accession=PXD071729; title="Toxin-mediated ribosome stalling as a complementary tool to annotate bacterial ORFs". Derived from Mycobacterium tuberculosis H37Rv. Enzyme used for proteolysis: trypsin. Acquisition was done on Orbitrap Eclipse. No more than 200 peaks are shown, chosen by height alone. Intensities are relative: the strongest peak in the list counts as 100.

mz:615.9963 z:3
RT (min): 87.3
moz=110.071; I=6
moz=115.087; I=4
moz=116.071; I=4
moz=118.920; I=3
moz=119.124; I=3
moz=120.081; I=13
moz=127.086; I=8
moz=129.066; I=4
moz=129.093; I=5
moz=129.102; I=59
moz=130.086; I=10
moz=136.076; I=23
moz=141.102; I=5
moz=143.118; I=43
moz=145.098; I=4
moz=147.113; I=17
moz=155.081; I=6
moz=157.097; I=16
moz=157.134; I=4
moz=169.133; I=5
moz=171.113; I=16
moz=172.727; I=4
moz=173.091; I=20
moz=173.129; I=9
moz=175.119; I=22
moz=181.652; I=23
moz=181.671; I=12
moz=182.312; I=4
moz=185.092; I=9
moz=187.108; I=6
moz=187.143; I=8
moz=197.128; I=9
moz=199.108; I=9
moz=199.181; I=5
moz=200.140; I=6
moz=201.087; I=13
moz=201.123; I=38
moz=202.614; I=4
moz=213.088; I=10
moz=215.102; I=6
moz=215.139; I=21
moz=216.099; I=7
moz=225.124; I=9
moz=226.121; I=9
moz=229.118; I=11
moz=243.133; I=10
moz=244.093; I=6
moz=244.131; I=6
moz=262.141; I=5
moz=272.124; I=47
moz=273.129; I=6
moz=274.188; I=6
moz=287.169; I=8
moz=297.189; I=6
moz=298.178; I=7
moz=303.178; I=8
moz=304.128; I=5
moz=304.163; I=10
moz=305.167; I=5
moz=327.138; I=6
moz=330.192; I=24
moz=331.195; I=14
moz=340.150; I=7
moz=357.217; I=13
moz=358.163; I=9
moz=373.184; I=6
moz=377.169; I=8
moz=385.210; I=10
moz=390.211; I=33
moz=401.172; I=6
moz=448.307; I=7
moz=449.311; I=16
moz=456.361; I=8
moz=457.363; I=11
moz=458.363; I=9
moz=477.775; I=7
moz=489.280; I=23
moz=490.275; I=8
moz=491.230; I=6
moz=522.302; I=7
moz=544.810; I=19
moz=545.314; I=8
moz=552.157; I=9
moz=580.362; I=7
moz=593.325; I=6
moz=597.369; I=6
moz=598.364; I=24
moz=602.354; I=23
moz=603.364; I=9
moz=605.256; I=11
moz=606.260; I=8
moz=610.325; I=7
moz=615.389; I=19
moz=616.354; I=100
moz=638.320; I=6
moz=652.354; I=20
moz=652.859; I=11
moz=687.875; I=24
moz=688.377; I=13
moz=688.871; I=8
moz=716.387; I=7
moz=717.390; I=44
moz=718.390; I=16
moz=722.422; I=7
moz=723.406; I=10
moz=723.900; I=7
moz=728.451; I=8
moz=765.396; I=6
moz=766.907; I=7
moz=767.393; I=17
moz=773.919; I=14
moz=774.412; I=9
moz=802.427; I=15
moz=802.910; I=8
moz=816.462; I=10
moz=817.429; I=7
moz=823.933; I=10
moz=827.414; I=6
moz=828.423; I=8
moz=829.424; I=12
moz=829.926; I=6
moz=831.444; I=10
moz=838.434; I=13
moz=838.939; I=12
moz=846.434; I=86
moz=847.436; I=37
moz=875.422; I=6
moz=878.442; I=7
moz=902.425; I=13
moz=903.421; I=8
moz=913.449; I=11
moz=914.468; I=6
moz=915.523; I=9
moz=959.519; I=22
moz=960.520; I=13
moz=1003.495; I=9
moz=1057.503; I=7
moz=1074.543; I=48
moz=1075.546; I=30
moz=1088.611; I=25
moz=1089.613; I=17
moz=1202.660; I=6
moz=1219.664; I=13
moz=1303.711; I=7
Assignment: AVETAATNPLIRDEFAK, 99%
Modified residues: none | Molecular formula: C81H132N22O27 | Monoisotopic mass: 1844.9632 Da | Cleavages seen: 9 of 16 | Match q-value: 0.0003 | From protein: Putative S-adenosyl-L-methionine-dependent methyltransferase Rv0145 (Rv0145, P9WFJ1) | Stretches of unproven order: A1-V2, P9-I11, R12-A16
Labelled peaks:
mz,ion
120.081,F immonium
129.102,y1-H2O
130.086,y1-NH3
143.118,a2
147.113,y1
171.113,b2
200.140,y2-H2O
201.123,y2-NH3
226.121,int TAA-H2O
244.131,int TAA
544.810,y9^2
545.314,y9^2 iso1
593.325,y10-NH3^2
610.325,prec-NH3^3
652.354,y11^2
652.859,y11^2 iso1
687.875,y12^2
688.377,y12^2 iso1
723.406,y13^2
765.396,y6
773.919,y14^2
829.424,y15-H2O^2
829.926,y15-H2O^2 iso1
838.434,y15^2
838.939,y15^2 iso1
1088.611,y9
1089.613,y9 iso1
1202.660,y10
1219.664,b12-H2O
1303.711,y11
Probably co-isolated: GVDIEDLVSQR, 2+, precursor 615.82. Ions: b2 157.097, y1 175.119, b3 272.124, y2 303.178, b4 385.210, y3 390.211, y4 489.280, y6 717.390, y7 846.434, y8 959.519, y9 1074.543